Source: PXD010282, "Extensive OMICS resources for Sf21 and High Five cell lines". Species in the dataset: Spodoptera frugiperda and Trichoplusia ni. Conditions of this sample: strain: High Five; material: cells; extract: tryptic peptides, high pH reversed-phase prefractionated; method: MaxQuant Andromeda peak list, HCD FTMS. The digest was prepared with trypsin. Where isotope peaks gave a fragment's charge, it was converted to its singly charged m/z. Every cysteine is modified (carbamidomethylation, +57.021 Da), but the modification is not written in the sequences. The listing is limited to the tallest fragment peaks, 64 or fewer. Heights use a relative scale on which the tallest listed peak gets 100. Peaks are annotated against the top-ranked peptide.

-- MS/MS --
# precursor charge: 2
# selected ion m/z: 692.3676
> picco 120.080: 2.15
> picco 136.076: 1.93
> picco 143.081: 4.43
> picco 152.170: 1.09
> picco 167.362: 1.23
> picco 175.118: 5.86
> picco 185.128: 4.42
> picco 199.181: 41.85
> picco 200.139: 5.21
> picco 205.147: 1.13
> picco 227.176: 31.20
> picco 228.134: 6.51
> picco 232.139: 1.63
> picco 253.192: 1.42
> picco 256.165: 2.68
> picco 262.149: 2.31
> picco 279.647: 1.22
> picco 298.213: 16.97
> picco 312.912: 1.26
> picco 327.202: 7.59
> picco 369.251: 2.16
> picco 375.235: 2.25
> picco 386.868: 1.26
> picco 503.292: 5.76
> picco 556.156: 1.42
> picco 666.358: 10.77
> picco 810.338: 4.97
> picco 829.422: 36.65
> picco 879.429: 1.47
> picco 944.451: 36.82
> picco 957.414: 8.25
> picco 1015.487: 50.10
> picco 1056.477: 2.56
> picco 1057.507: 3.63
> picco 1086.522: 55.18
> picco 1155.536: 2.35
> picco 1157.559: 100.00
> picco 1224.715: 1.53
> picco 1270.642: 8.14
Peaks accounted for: y1 +R (175.118), y2 +S (262.149), y3 +L (375.235), y4 +Q (503.292), y5 +Y (666.358), y6 +Y (829.422), y7 +D (944.451), y8 +A (1015.487), y9 +A (1086.522), y10 +A (1157.559), y11 +L (1270.642), b2 +LL (227.176), b3 +A (298.213), b4 +A (369.251), a2 (199.181), int. AA (143.081), int. LA (185.128), int. LAA (256.165), int. LAAA (327.202), imm(Y) (136.076)
Candidate peptides:
  LLAAADYYQLSR	0.99
Mods: none | Molecular formula: C63H98N16O19 | Monoisotopic mass: 1382.7194 Da | Intensity explained: 89% | Cleavages seen: 11 of 11 | Precursor neutral mass: 1382.721 Da